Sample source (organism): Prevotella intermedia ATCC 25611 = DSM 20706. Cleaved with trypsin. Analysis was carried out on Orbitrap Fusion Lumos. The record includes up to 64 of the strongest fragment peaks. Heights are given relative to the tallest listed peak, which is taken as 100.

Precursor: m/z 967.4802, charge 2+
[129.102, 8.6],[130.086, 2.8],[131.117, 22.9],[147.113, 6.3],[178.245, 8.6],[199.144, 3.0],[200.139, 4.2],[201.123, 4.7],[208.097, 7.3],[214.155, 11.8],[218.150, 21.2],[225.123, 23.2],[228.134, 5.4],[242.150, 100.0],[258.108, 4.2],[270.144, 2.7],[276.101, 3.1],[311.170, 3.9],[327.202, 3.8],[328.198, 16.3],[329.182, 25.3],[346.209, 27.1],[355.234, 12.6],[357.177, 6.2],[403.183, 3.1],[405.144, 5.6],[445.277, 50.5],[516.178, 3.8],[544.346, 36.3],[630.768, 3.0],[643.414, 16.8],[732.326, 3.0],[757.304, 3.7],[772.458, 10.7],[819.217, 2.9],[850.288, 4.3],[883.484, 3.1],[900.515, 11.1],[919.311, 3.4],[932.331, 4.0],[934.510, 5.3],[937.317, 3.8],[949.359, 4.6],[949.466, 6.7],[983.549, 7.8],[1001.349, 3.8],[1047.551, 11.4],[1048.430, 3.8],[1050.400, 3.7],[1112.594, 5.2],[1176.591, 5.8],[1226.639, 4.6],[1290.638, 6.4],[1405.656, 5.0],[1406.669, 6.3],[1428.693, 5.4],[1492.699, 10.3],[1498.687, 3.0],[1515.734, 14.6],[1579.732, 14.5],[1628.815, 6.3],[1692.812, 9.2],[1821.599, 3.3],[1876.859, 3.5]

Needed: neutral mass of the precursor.
M = (m/z − 1.00728) × 2 = 1932.946 Da.

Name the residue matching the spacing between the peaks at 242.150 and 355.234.
The distance between the peaks is 113.084, which fits the residue mass of leucine or isoleucine (L/I), 113.084.

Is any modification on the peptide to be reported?
Yes. On the peptide: oxidation on M9.

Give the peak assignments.
147.113 is y_1 +K | 218.150 is y_2 +A | 346.209 is y_3 +Q | 445.277 is y_4 +V | 544.346 is y_5 +V | 643.414 is y_6 +V | 772.458 is y_7 +E | 900.515 is y_8 +Q | 1047.551 is y_9 +M(+15.99) | 1176.591 is y_10 +E | 1290.638 is y_11 +N | 1405.656 is y_12 +D | 1492.699 is y_13 +S | 1579.732 is y_14 +S | 1692.812 is y_15 +L | 242.150 is b_2 +IQ | 355.234 is b_3 +L | 129.102 is y_1-H2O | 130.086 is y_1-NH3 | 200.139 is y_2-H2O | 201.123 is y_2-NH3 | 328.198 is y_3-H2O | 329.182 is y_3-NH3 | 883.484 is y_8-NH3 | 983.549 is y_9-CH4SO | 1112.594 is y_10-CH4SO | 1226.639 is y_11-CH4SO | 1428.693 is y_13-CH4SO | 1515.734 is y_14-CH4SO | 1628.815 is y_15-CH4SO | 225.123 is b_2-NH3 | 214.155 is a_2 | 199.144 is int(VV) | 228.134 is int(VQ) | 258.108 is int(QE) | 276.101 is int(M(+15.99)Q) | 327.202 is int(VVQ) | 357.177 is int(QEV) | 403.183 is int(LSSD) | 405.144 is int(EM(+15.99)Q) | 1406.669 is y_12 isotope

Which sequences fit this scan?
1) IQLSSDNEM(+15.99)QEVVVQAK (0.99)

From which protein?
TonB-dependent receptor (CTM46_10115, A0A2D3LMQ5), residues 100 to 116 (other genes whose proteins hold it: 9).

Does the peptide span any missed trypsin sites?
Count: 0.

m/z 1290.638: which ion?
m/z 1290.638 = y_11; the last 11 residues (NEMQEVVVQAK), charge 1+.